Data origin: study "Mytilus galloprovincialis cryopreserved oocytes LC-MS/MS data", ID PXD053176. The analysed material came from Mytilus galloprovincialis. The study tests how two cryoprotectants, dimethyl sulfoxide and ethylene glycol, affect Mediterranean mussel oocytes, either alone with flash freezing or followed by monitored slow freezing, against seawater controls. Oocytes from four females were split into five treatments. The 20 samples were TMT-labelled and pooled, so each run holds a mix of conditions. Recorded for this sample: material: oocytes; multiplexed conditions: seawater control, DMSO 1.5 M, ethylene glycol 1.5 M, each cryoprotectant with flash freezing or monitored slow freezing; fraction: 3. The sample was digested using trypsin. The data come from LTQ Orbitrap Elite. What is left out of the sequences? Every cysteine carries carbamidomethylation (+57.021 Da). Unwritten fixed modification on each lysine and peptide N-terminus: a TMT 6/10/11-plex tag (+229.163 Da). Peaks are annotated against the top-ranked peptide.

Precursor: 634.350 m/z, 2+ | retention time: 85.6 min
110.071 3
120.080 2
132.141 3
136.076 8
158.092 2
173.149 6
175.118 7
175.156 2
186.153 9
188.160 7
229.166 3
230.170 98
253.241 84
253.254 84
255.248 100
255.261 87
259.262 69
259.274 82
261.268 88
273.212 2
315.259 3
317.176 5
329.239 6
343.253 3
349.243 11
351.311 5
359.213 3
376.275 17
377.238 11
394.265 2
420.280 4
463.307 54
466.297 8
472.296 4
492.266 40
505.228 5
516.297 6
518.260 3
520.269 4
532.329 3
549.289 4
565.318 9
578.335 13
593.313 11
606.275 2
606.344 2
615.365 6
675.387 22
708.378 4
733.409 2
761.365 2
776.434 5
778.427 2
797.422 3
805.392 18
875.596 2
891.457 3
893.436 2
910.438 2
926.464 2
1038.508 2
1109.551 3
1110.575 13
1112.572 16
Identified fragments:
y1: 376.275
y2: 463.307
y3: 578.335
y4: 675.387
y5: 776.434
y6: 891.457
b1: 377.238
b2: 492.266
b3: 593.313
b5: 805.392
a1: 349.243
a3: 565.318
imm F: 120.080
intact tag: 230.170
First choice: FDTPN[+0.9840]SK, 0.99
Modifications: deamidation on N5; Share of listed intensity explained: 29%; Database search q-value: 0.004; Taxon: Mytilus galloprovincialis; Measured neutral mass: 1266.685 Da; Residues whose order the peaks leave open: none